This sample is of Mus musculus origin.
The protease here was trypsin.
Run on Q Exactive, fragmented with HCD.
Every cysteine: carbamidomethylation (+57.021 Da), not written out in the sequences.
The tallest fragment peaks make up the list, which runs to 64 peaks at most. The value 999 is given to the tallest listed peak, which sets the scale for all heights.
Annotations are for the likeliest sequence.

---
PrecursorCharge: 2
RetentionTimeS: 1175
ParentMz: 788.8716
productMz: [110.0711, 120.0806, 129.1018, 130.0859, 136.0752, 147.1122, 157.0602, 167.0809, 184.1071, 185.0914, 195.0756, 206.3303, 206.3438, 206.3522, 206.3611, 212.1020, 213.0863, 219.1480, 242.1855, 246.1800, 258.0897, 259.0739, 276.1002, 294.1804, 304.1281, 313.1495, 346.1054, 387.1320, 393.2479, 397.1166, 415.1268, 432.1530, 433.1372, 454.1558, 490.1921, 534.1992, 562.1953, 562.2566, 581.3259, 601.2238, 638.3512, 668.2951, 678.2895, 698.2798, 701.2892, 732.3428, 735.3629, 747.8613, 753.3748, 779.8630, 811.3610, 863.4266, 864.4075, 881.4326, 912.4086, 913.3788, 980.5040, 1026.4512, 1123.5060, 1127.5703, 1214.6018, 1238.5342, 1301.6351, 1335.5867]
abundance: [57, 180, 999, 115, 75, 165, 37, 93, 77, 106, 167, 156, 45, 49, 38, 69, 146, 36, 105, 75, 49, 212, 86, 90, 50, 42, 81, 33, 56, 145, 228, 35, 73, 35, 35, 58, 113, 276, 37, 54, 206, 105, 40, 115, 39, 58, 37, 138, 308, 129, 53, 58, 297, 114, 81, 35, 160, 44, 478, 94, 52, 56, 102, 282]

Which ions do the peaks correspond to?
- y1 +K, 147.11
- y2 +V, 246.18
- y3 +F, 393.25
- y5 +ST, 581.33
- y6 +G, 638.35
- y7 +N(deam), 753.37
- y8 +Q, 881.43
- y9 +V, 980.50
- y10 +F, 1127.57
- y11 +S, 1214.60
- y12 +S, 1301.64
- b2 +QM(ox), 276.10
- y1-H2O, 129.10
- y1-NH3, 130.09
- y7-H2O, 735.36
- y8-H2O, 863.43
- y8-NH3, 864.41
- b2-CH4SO, 212.10
- b2-H2O, 258.09
- b2-NH3, 259.07
- b3-NH3, 346.11
- b4-H2O, 432.15
- b4-NH3, 433.14
- b6-H2O, 678.29
- parent-H2O²⁺, 779.86
- imm F, 120.08

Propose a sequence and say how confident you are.
QM(ox)SSFVQN(deam)GSTFVK (0.99)

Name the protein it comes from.
Glycogen debranching enzyme (Agl, F8VPN4), residues 1025 to 1038.

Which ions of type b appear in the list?
b2.

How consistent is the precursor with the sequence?
Against the calculated m/z of 788.8692, the error is +3.0 ppm.